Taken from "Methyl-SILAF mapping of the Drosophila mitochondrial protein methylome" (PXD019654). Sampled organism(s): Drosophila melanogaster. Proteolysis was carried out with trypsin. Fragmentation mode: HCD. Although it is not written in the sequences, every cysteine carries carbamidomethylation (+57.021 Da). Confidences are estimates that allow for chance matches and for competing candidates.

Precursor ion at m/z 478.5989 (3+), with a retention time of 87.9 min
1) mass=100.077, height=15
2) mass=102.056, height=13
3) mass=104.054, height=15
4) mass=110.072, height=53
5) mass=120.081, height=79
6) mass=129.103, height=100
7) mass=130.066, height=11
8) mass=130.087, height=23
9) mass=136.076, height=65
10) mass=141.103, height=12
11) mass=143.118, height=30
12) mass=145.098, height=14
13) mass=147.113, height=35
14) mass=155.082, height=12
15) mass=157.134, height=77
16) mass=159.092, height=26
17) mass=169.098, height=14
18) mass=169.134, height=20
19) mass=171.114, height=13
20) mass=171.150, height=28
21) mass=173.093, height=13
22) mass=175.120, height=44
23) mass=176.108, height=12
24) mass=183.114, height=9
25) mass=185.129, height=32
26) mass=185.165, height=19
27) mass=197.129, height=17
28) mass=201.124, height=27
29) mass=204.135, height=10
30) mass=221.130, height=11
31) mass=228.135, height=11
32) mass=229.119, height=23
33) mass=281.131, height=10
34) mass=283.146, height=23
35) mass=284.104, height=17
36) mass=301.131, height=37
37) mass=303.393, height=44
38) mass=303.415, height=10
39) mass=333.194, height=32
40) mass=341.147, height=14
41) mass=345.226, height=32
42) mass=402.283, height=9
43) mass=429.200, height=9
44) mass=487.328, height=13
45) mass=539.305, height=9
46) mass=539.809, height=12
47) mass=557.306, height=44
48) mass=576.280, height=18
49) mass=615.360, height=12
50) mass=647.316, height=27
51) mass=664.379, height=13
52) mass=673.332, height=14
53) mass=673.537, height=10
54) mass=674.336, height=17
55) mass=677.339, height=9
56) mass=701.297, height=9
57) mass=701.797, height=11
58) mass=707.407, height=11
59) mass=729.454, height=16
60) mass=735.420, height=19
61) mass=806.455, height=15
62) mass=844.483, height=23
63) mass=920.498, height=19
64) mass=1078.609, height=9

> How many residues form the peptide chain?
Peptide length = 13 residues.

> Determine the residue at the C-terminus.
R = arginine.

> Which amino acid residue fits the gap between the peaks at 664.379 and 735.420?
A difference of 71.041 is observed; it matches alanine (A), residue mass 71.037.

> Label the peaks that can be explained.
175.120 [y_1] | 402.283 [y_3] | 664.379 [y_5] | 735.420 [y_6] | 806.455 [y_7] | 920.498 [y_8] | 173.093 [b_2] | 155.082 [b_2-18] | 145.098 [a_2] | 102.056 [immonium E] | 120.081 [immonium F]

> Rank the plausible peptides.
* ATEVINAAFDVKR - 99%

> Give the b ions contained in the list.
b2.

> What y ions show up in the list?
y1, y3, y5, y6, y7 and y8.

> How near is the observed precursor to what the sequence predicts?
m/z (calc) = 478.5964; error = +5.2 ppm.